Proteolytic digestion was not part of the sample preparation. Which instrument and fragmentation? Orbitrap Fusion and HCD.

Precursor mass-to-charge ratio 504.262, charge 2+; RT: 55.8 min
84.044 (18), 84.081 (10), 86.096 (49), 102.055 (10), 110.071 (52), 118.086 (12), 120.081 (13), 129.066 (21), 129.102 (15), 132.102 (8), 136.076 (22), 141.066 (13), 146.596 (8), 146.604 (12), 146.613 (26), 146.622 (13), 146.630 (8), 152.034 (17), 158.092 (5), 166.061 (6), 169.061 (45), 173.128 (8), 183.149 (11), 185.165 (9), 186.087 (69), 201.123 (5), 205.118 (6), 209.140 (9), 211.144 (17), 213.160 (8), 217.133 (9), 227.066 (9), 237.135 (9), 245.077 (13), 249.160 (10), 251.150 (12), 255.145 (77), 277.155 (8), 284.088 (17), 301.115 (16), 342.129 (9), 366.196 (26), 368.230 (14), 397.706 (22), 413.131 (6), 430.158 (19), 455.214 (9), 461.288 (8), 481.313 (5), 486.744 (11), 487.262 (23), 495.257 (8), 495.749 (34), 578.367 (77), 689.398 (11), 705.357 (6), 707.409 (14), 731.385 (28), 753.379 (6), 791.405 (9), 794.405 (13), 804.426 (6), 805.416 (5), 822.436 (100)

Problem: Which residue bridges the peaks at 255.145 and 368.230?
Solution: Between the peaks lies a gap of 113.085, matching leucine or isoleucine (L/I), for which the residue mass is 113.084.

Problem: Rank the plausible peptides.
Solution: GQDEPLIHV
Confidence: confident, 99%

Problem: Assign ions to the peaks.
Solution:
imm. E-18	84.044
imm. L/I	86.096
imm. E	102.055
imm. H	110.071
y1	118.086
a2	158.092
b2-17	169.061
int PL-28	183.149
b2	186.087
int PL	211.144
int DE-18	227.066
y2-18	237.135
int DE	245.077
int IH	251.150
y2	255.145
b3-17	284.088
b3	301.115
int DEP	342.129
y3	368.230
b4-17	413.131
b4	430.158
int DEPL	455.214
int PLIH	461.288
y4	481.313
parent-18^2+	495.257
parent-17^2+	495.749
y5	578.367
y6-18	689.398
y6	707.409
b7	753.379
y7-18	804.426
y7	822.436